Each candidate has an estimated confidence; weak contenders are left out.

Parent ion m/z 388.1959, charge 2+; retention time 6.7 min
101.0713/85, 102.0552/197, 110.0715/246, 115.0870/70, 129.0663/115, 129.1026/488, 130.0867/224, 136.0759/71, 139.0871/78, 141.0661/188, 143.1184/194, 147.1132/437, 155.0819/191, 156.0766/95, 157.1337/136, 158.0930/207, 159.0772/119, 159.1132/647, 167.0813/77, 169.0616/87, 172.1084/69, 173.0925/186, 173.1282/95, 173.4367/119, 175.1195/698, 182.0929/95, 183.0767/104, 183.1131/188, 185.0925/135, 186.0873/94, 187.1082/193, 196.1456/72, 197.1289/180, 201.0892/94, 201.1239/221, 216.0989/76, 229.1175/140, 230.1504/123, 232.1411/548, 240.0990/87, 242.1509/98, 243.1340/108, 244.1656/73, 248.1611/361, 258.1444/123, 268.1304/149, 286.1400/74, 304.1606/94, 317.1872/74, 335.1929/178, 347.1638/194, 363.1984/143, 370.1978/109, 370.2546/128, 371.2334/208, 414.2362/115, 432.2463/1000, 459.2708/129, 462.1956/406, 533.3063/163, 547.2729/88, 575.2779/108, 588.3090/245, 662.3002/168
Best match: LDDPSTK [near certain]
Molecular formula: C32H54N8O14
Theoretical neutral mass: 774.3759 Da
Precursor error: +1.7 ppm
Bond coverage: 6 of 6
Order taken from the database: none
Interpreted peaks: 432.2463 y4 | 129.1026 y1-H2O | 147.1132 y1 | 248.1611 y2 | 130.0867 y1-NH3 | 201.1239 a2 | 335.1929 y3 | 662.3002 y6 | 268.1304 internal PST-H2O | 229.1175 b2 | 230.1504 y2-H2O | 414.2362 y4-H2O | 547.2729 y5 | 286.1400 internal PST

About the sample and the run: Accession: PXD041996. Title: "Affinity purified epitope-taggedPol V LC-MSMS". Origin (species): Arabidopsis thaliana. Conditions of this sample: strain: T87 cell line; material: cultured cells; genotype: stably expressing 3xFLAG-10xHis-NRPE1 and GFP; extract: anti-FLAG affinity purified Pol V complex; medium: JPL3 medium. The peptides result from digestion with trypsin. The spectra come from Q Exactive, and fragmentation was by HCD.